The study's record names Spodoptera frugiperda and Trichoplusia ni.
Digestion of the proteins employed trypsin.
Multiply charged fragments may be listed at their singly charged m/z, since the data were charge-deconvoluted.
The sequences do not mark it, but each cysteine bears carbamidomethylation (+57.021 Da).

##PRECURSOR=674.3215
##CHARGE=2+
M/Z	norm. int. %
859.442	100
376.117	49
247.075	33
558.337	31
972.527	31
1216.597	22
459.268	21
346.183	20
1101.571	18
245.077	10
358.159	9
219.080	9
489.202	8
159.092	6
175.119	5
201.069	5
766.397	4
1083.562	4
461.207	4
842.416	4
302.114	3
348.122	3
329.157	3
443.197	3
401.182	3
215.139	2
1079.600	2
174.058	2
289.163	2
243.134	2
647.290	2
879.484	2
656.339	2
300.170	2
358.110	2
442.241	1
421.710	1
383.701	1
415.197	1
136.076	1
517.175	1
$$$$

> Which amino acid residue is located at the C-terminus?
R, arginine.

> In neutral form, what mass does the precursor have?
1346.628 Da, where the mass equals 2 times (m/z − 1.00728).

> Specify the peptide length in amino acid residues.
11 residues in total.

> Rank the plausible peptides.
#1 MDELWDVIGNR: very high

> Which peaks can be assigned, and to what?
159.092  imm(W)
175.119  y1
215.139  internal EL-CO
219.080  a2
243.134  internal EL
245.077  internal DE
247.075  b2
289.163  y2
300.170  internal LW
302.114  internal WD
329.157  y3-NH3
346.183  y3
348.122  a3
358.110  b3-H2O
358.159  internal DEL
376.117  b3
401.182  internal WDV
415.197  internal LWD
421.710  y7-NH3++
442.241  y4-NH3
459.268  y4
461.207  a4
489.202  b4
558.337  y5
656.339  y6-NH3
842.416  y7-NH3
859.442  y7
972.527  y8
1083.562  y9-H2O
1101.571  y9
1216.597  y10

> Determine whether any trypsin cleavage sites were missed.
It has none.

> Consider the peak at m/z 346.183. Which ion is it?
m/z: 346.183 | Ion: y3 | Description: the last 3 residues (GNR), charge 1+

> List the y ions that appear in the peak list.
y1, y2, y3, y4, y5, y7, y8, y9 and y10.

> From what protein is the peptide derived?
NADPH--cytochrome P450 reductase (LOC113507001, A0A7E5WXT0, Trichoplusia ni), residues 622 to 632.